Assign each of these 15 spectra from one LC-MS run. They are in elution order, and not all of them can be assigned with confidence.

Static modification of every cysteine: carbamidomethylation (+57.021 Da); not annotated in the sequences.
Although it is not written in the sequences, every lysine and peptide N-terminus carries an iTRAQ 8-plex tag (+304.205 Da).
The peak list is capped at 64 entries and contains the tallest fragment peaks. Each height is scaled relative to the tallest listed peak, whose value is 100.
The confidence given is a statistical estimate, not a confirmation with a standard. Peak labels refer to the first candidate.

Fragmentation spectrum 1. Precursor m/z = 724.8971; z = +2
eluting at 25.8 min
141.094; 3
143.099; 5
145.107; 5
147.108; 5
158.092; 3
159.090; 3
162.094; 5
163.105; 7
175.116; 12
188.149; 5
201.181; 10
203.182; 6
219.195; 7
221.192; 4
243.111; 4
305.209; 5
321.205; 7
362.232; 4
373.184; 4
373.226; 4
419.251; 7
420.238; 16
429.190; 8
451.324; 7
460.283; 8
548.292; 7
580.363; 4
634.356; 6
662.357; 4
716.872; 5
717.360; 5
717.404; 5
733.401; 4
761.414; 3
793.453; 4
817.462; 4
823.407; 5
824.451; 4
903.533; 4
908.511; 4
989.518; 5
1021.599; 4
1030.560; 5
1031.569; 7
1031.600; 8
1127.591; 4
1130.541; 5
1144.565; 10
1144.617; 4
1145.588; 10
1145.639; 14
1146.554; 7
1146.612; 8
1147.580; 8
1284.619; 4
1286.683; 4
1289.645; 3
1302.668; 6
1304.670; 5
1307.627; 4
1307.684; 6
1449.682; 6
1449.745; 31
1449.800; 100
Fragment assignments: 175.116 (y1), 460.283 (y4), 1030.560 (y9), 419.251 (b1), 548.292 (b2), 761.414 (b4), 989.518 (b6), 158.092 (y1-NH3), 305.209 (intact tag)
Best match: NEVNIDTLAR
Certainty: 90%
Modified residues: only the fixed ones
Explained intensity: 11%
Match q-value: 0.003
From protein: ER membrane protein complex subunit 1 (EMC1, A0ABI7ZPV3)
Position in protein: 540-549
Order not shown by the fragments: V3-N4, I5-D6, T7-A9

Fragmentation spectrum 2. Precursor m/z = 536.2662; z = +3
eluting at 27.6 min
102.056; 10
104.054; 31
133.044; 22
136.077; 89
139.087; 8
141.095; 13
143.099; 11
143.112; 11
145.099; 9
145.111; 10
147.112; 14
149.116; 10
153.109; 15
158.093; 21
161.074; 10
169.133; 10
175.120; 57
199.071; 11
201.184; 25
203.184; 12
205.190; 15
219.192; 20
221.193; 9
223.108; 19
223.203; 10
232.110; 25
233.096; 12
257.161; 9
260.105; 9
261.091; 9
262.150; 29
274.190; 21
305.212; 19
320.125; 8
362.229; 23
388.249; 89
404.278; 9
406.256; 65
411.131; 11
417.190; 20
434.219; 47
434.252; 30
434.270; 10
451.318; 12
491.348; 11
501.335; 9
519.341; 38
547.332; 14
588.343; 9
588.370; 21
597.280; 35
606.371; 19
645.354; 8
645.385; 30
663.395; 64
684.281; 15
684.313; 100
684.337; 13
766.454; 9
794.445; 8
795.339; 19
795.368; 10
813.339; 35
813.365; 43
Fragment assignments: 175.120 (y1), 274.190 (y2), 434.219 (y3), 597.280 (y4), 684.313 (y5), 813.365 (y6), 406.256 (b1), 519.341 (b2), 606.371 (b3), 663.395 (b4), 794.445 (b5), 158.093 (y1-NH3), 257.161 (y2-NH3), 417.190 (y3-NH3), 795.339 (y6-H2O), 501.335 (b2-H2O), 588.370 (b3-H2O), 645.385 (b4-H2O), 491.348 (a2), 232.110 (CV-CO internal), 233.096 (ME-CO internal), 260.105 (CV internal), 261.091 (ME internal), 411.131 (SYC internal), 102.056 (imm E), 104.054 (imm M), 133.044 (imm C(cam)), 136.077 (imm Y), 305.212 (intact tag)
Best match: TLSGMESYCVR
Certainty: 99%
Modified residues: only the fixed ones
Explained intensity: 61%
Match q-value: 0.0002
From protein: T-complex protein 1 subunit delta (CCT4, A0ABI7VRY6)
Position in protein: 531-541
Order not shown by the fragments: none

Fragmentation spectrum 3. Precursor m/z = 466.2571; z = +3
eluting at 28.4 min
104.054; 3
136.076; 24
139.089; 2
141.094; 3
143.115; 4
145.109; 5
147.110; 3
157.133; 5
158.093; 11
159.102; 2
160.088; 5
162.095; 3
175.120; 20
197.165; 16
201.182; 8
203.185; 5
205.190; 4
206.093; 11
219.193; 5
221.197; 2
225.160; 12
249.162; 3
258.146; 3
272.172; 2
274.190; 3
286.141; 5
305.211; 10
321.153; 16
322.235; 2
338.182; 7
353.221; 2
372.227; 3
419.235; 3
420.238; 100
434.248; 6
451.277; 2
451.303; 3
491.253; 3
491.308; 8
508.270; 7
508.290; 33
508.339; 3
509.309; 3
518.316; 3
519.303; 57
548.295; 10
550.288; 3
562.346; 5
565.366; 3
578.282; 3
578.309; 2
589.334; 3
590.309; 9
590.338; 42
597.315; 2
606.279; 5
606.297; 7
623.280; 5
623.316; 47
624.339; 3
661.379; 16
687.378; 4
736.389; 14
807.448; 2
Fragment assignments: no assignments
Best match: no peptide assigned

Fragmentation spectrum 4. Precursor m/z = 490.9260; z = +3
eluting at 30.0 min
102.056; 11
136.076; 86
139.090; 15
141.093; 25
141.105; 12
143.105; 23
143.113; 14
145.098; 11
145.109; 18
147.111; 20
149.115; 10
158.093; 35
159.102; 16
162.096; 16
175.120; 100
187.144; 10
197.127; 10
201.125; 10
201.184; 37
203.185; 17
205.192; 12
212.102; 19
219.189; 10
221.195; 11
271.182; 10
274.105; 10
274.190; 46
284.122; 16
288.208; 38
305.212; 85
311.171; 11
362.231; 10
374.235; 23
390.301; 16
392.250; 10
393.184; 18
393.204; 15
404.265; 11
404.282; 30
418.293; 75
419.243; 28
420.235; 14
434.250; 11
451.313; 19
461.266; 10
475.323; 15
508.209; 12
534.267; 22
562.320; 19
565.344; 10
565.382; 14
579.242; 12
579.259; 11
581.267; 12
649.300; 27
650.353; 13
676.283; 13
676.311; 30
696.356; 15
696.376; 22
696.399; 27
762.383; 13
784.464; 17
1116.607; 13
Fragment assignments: 175.120 (y1), 274.190 (y2), 418.293 (b1), 158.093 (y1-NH3), 390.301 (a1), 305.212 (intact tag)
Best match: LFVDTDSDVR
Certainty: 90%
Modified residues: only the fixed ones
Explained intensity: 26%
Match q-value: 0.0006
From protein: uridine/cytidine kinase (UCK1, A0ABI8AQX6)
Position in protein: 272-281
Order not shown by the fragments: F2-D8

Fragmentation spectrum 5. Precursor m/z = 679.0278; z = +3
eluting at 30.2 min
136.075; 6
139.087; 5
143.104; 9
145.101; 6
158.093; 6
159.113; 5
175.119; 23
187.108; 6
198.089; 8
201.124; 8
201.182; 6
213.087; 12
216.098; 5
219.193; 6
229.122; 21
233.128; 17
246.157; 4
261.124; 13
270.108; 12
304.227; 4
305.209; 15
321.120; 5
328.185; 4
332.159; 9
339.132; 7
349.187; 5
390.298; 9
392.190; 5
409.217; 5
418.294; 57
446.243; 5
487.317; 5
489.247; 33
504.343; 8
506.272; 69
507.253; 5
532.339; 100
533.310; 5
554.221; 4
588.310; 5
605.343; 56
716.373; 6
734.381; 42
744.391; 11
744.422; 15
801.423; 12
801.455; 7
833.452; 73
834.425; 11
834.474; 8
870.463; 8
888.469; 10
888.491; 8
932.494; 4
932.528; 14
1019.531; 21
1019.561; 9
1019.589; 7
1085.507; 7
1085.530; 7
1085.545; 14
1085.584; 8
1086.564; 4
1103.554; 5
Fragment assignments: 175.119 (y1), 487.317 (y3), 734.381 (y5), 1103.554 (y9), 418.294 (b1), 932.528 (b6), 1019.561 (b7), 158.093 (y1-NH3), 716.373 (y5-H2O), 1085.545 (y9-H2O), 390.298 (a1), 305.209 (intact tag)
Best match: LVGTEQSGQPCSRRR
Certainty: 55%

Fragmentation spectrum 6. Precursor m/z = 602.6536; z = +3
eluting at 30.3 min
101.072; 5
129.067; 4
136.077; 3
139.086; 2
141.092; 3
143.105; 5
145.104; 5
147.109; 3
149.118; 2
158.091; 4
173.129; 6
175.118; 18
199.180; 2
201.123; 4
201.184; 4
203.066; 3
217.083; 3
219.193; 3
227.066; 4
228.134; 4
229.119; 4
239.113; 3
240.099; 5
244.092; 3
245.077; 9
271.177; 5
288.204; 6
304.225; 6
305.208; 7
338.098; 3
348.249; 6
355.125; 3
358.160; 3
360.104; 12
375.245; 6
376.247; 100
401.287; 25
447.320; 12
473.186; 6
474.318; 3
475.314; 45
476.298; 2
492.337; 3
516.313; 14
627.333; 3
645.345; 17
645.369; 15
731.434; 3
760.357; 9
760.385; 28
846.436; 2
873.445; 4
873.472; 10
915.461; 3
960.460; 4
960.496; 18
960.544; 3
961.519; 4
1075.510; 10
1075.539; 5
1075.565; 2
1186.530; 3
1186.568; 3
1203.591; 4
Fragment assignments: 175.118 (y1), 288.204 (y2), 401.287 (y3), 516.313 (y4), 645.345 (y5), 760.385 (y6), 873.472 (y7), 960.496 (y8), 1075.539 (y9), 1203.591 (y10), 376.247 (b1), 475.314 (b2), 731.434 (b4), 158.091 (y1-NH3), 271.177 (y2-NH3), 1186.568 (y10-NH3), 348.249 (a1), 447.320 (a2), 173.129 (SL-CO internal), 201.123 (SL internal), 203.066 (DS internal), 217.083 (DE-CO internal), 227.066 (DE-H2O internal), 228.134 (VQ internal), 229.119 (LD internal), 244.092 (QD internal), 245.077 (DE internal), 358.160 (LDE internal), 360.104 (DED internal), 473.186 (LDED internal), 101.072 (imm Q)
Best match: AVQQDSLDEDLIR
Certainty: 99%
Modified residues: only the fixed ones
Explained intensity: 73%
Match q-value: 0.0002
From protein: Ubiquitin-like modifier-activating enzyme 1 (UBA1, A0ABI7WAR7)
Position in protein: 386-398
Order not shown by the fragments: none

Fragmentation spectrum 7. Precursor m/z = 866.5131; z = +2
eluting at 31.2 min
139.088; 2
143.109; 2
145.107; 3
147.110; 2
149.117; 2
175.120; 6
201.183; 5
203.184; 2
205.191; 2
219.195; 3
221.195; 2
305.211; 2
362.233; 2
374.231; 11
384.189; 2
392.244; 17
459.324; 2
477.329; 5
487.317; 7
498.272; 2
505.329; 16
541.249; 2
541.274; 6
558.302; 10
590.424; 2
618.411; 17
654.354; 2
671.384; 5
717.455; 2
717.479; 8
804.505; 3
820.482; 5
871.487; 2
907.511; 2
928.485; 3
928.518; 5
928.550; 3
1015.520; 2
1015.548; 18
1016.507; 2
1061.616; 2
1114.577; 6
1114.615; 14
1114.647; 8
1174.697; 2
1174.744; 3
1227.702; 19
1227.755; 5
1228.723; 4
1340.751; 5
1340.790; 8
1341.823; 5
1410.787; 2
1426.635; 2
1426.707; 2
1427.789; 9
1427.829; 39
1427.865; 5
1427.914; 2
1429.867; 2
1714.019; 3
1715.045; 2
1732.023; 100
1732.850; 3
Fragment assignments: 175.120 (y1), 558.302 (y5), 671.384 (y6), 871.487 (y8), 928.518 (y9), 1015.548 (y10), 1114.615 (y11), 1227.702 (y12), 1340.790 (y13), 392.244 (b1), 505.329 (b2), 618.411 (b3), 717.479 (b4), 804.505 (b5), 1174.744 (b9), 1429.867 (b12), 541.274 (y5-NH3), 654.354 (y6-NH3), 487.317 (b2-H2O), 477.329 (a2), 590.424 (a3), 1732.023 (prec), 384.189 (PSAQ internal), 305.211 (intact tag)
Best match: SIIVSGTVLPSAQR
Certainty: 99%
Modified residues: only the fixed ones
Explained intensity: 63%
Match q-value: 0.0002
Order not shown by the fragments: T7-V8, P10-A12

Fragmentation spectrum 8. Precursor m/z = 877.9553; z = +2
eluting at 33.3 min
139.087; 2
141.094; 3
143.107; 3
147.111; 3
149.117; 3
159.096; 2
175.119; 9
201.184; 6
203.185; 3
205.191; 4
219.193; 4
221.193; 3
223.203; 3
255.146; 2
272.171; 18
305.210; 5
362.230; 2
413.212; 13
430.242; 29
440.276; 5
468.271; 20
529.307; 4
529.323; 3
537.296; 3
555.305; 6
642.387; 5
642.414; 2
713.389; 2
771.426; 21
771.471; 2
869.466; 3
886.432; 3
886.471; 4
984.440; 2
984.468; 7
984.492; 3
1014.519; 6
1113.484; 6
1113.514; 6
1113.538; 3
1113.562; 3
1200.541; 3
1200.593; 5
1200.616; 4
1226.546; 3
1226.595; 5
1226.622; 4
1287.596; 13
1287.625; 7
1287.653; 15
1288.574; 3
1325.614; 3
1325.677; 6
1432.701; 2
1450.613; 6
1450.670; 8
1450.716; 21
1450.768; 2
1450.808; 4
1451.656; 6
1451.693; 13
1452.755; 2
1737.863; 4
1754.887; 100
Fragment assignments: 175.119 (y1), 430.242 (y4), 529.307 (y5), 642.387 (y6), 771.426 (y7), 886.471 (y8), 1014.519 (y9), 1200.593 (y10), 1287.625 (y11), 468.271 (b1), 555.305 (b2), 984.468 (b5), 1113.514 (b6), 1226.595 (b7), 1325.677 (b8), 413.212 (y4-NH3), 537.296 (b2-H2O), 440.276 (a1), 713.389 (a3), 1754.887 (prec), 305.210 (intact tag)
Best match: YSWQDEIVPGTR
Certainty: 90%
Modified residues: only the fixed ones
Explained intensity: 57%
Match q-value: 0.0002
From protein: IF rod domain-containing protein (SYNM, A0ABI7WH75)
Position in protein: 866-877
Order not shown by the fragments: P9-T11

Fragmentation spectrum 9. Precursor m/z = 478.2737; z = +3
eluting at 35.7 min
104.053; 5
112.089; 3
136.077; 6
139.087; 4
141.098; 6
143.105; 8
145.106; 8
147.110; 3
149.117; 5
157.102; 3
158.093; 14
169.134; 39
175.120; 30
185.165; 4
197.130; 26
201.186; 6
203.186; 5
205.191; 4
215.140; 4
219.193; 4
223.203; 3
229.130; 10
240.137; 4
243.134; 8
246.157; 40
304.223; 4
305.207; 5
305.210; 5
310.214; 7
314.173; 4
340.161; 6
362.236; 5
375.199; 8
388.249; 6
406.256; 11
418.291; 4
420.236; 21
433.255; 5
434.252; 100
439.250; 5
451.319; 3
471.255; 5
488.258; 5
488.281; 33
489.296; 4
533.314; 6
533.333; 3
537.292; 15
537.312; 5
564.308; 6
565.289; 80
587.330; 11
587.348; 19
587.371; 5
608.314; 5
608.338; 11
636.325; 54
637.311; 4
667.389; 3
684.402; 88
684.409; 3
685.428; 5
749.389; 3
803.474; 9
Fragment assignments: 175.120 (y1), 246.157 (y2), 375.199 (y3), 488.281 (y4), 587.348 (y5), 684.402 (y6), 434.252 (b1), 565.289 (b2), 636.325 (b3), 158.093 (y1-NH3), 229.130 (y2-NH3), 471.255 (y4-NH3), 667.389 (y6-NH3), 406.256 (a1), 537.292 (a2), 608.338 (a3), 169.134 (PV-CO internal), 197.130 (PV internal), 215.140 (LE-CO internal), 243.134 (LE internal), 310.214 (IPV internal), 439.250 (PVLE internal), 104.053 (imm M), 305.210 (intact tag)
Best match: EMAIPVLEAR
Certainty: 99%
Modified residues: only the fixed ones
Explained intensity: 74%
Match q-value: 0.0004
From protein: Delta-1-pyrroline-5-carboxylate synthase (ALDH18A1, A0ABI7WVH9)
Position in protein: 152-161
Order not shown by the fragments: none

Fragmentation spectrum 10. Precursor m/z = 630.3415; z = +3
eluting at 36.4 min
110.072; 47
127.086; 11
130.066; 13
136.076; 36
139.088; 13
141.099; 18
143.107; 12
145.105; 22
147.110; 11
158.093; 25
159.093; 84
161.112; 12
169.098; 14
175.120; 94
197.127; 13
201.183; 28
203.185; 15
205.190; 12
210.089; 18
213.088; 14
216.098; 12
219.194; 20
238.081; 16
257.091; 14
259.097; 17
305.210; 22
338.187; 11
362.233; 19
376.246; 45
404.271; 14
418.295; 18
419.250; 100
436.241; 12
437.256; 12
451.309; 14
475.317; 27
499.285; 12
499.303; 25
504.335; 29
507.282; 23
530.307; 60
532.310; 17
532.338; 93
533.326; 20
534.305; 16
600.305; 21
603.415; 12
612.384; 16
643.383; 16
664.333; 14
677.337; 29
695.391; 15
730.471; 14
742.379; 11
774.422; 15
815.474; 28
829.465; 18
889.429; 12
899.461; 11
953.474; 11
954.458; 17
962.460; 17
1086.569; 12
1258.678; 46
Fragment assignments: 175.120 (y1), 530.307 (y5), 643.383 (y6), 829.465 (y7), 362.233 (b1), 475.317 (b2), 158.093 (y1-NH3), 159.093 (imm W), 305.210 (intact tag)
Best match: GLNENEVWIGAINR
Certainty: 90%
Modified residues: only the fixed ones
Explained intensity: 24%
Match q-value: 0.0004
From protein: C-type lectin domain-containing protein (PRG3, A0ABI7Y8M1)
Position in protein: 154-167
Order not shown by the fragments: N3-V7, G10-N13

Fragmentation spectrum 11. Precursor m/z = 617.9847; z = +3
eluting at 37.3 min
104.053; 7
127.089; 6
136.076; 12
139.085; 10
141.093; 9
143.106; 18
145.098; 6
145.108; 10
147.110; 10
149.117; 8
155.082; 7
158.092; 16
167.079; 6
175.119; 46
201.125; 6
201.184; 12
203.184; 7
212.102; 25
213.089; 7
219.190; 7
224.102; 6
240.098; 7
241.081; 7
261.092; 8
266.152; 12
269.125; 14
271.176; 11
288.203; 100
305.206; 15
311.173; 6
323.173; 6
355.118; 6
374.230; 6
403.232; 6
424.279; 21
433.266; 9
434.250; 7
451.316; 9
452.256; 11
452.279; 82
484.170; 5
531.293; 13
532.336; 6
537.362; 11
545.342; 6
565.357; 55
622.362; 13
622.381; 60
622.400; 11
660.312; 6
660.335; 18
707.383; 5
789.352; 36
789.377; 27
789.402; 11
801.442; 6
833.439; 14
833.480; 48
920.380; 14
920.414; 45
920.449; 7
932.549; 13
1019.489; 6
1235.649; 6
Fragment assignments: 175.119 (y1), 288.203 (y2), 403.232 (y3), 531.293 (y4), 266.152 (y4 2+), 660.335 (y5), 789.377 (y6), 920.414 (y7), 1019.489 (y8), 452.279 (b1), 565.357 (b2), 622.381 (b3), 833.480 (b5), 932.549 (b6), 158.092 (y1-NH3), 271.176 (y2-NH3), 424.279 (a1), 537.362 (a2), 155.082 (GP internal), 212.102 (PN internal), 261.092 (ME internal), 269.125 (GPN internal), 311.173 (PNV internal), 104.053 (imm M)
Best match: FLGPNVMEEQDLR
Certainty: 99%
Modified residues: only the fixed ones
Explained intensity: 64%
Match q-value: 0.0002
From protein: Ankyrin repeat and sterile alpha motif domain containing 1A (ANKS1A, A0ABI8A7W1)
Position in protein: 748-760
Order not shown by the fragments: P4-N5

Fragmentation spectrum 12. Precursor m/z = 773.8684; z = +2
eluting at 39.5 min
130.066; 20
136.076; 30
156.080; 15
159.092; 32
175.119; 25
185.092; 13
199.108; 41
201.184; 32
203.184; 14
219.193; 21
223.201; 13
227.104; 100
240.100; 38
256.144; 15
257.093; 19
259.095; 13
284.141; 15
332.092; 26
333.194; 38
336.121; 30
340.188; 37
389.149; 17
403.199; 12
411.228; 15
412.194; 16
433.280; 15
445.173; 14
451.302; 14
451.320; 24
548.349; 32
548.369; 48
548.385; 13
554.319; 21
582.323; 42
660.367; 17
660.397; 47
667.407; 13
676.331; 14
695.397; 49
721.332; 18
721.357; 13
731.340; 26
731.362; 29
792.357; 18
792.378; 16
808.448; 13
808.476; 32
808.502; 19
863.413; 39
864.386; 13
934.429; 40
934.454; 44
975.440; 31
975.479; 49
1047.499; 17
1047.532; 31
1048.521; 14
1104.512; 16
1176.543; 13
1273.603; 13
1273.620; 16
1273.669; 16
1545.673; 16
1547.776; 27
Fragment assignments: no assignments
Best match: unassigned

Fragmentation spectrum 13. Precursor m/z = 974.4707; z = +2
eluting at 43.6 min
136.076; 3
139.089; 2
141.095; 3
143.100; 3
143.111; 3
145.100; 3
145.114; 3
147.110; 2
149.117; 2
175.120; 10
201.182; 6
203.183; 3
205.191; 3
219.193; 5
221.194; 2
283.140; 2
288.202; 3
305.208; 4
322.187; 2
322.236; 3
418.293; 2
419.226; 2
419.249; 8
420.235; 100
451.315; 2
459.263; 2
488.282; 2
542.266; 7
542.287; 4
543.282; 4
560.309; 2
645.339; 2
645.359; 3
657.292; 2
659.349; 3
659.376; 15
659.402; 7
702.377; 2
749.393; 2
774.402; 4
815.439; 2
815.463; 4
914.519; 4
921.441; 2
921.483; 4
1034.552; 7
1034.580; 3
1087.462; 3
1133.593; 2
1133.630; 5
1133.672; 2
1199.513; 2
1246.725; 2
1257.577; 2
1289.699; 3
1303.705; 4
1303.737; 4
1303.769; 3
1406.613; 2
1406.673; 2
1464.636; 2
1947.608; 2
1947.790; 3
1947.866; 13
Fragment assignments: 175.120 (y1), 322.187 (y2), 542.266 (y4), 657.292 (y5), 419.249 (b1), 749.393 (b4), 1406.673 (b10), 488.282 (b2-H2O), 136.076 (imm Y)
Best match: NSWGIGWGEDGYFR
Certainty: 90%
Modified residues: only the fixed ones
Explained intensity: 12%
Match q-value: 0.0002
From protein: Dipeptidyl peptidase 1 (CTSC, A0ABI7Y3X7)
Position in protein: 427-440
Order not shown by the fragments: S2-G4, I5-E9, G11-Y12

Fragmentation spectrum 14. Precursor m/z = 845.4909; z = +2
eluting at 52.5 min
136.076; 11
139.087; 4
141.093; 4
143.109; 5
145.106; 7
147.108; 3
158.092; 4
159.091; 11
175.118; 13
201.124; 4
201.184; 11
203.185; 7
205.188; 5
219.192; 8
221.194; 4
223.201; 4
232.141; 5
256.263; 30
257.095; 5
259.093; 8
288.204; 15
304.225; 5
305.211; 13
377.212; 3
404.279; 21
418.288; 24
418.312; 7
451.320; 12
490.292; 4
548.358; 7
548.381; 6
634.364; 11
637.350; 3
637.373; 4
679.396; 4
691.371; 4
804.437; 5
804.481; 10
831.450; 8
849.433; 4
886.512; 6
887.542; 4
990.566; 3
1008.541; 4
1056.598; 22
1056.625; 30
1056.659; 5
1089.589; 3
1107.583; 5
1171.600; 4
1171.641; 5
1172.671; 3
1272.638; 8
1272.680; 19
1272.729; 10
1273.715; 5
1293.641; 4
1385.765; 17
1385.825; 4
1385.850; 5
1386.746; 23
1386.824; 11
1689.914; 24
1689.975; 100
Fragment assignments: no assignments
Best match: no reliable match

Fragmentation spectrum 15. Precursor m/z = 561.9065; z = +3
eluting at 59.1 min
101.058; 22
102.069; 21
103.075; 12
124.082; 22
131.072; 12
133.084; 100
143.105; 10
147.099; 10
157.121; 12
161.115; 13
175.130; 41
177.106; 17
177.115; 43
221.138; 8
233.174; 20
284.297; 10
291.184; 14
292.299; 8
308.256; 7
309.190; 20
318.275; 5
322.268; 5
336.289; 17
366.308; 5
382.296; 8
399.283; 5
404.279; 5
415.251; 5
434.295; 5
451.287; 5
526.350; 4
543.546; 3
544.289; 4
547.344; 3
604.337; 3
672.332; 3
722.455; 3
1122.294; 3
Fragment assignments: no assignments
Best match: unknown

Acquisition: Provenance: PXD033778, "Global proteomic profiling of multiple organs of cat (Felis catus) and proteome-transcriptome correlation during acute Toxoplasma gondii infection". The sample analysed here came from Felis catus. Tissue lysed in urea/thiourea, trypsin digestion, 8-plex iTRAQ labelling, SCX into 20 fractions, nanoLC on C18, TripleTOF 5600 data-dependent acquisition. Sample details: time: 7 days post-infection. Proteolytic enzyme: trypsin. Spectra were acquired on TripleTOF 5600.